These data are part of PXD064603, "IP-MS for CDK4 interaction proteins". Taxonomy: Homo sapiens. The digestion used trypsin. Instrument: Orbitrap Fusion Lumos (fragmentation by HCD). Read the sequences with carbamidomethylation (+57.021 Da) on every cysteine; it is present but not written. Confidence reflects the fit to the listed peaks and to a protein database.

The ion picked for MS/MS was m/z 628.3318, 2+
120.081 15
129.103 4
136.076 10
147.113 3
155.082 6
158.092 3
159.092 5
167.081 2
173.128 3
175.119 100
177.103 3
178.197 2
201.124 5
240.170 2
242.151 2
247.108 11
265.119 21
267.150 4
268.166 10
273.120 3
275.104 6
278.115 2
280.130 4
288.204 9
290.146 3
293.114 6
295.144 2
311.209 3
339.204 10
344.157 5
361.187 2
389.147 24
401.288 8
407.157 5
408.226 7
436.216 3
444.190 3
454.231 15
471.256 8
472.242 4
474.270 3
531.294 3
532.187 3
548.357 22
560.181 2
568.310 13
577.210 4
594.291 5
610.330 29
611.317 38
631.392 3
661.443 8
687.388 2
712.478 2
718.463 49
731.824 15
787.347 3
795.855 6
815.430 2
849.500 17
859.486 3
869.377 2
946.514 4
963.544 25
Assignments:
mz,ion
175.12,y1
288.20,y2
401.29,y3
548.36,y4
661.44,y5
718.46,y6
849.50,y7
963.54,y8
293.11,b2
407.16,b3
158.09,y1-NH3
946.51,y8-NH3
275.10,b2-H2O
389.15,b3-H2O
577.21,b5-H2O
265.12,a2
278.12,YN internal
120.08,F immonium
136.08,Y immonium
Best candidate: EYNMGLFILR
Assignment confidence: 99%
Chemical formula: C58H90N14O15S; Monoisotopic mass: 1254.6431 Da; Matched intensity: 56%; Bonds covered: 8 of 9; From protein: Membrane-associated guanylate kinase, WW and PDZ domain-containing protein 3 (MAGI3, Q5TCQ9); Organism: Homo sapiens; Measured neutral mass: 1254.649 Da; Order not fixed by the main ion series: E1-Y2